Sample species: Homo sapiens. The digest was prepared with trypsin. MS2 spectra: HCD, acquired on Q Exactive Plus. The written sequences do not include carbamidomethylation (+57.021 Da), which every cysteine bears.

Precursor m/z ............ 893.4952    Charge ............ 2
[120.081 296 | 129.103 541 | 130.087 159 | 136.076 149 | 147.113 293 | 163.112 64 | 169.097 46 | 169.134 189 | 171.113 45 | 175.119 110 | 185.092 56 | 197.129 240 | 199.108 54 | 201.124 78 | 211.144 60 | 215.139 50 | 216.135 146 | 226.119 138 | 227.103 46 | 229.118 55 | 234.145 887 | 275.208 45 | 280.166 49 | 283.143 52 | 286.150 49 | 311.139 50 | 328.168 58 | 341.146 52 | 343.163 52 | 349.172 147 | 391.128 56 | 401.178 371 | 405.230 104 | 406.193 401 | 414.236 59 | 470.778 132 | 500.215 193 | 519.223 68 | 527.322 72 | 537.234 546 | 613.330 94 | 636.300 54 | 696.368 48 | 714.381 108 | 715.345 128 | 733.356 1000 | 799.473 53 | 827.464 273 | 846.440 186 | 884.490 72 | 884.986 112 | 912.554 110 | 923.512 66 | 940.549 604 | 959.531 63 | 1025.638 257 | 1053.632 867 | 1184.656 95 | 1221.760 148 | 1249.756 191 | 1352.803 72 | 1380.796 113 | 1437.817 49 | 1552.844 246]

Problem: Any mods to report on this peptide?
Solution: Negative.

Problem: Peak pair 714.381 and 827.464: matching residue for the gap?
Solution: For a gap of 113.083, the match is leucine or isoleucine (L/I), with residue mass 113.084.

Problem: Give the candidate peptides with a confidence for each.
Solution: REDVLTLLLPVMGDSK
Est. probability: 99%

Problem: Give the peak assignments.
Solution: y7 (733.356) | y2 (234.145) | b9 (1053.632) | b8 (940.549) | y5 (537.234) | y1-18 (129.103) | y4 (406.193) | b3 (401.178) | y1 (147.113) | b7 (827.464) | a9 (1025.638) | b14 (1552.844) | internal PV (197.129) | internal PVMGD (500.215) | b11 (1249.756) | internal PV-28 (169.134) | y8 (846.440) | y1-17 (130.087) | a11 (1221.760) | y3 (349.172) | y2-18 (216.135) | b8^2+ (470.778) | y7-18 (715.345) | b12 (1380.796) | precursor-17^2+ (884.986) | a8 (912.554) | b6 (714.381) | b5 (613.330) | b9^2+ (527.322) | a12 (1352.803) | precursor-18^2+ (884.490) | y5-18 (519.223) | y9 (959.531) | internal LP (211.144) | internal PVM (328.168) | internal MGDS (391.128) | y6 (636.300) | a7 (799.473) | internal LT (215.139) | b2 (286.150) | b13 (1437.817) | b6-18 (696.368)

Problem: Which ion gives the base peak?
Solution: Ion: y7. m/z: 733.356. Corresponds to the last 7 residues (PVMGDSK), charge 1+.

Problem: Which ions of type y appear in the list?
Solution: y1, y2, y3, y4, y5, y6, y7, y8 and y9.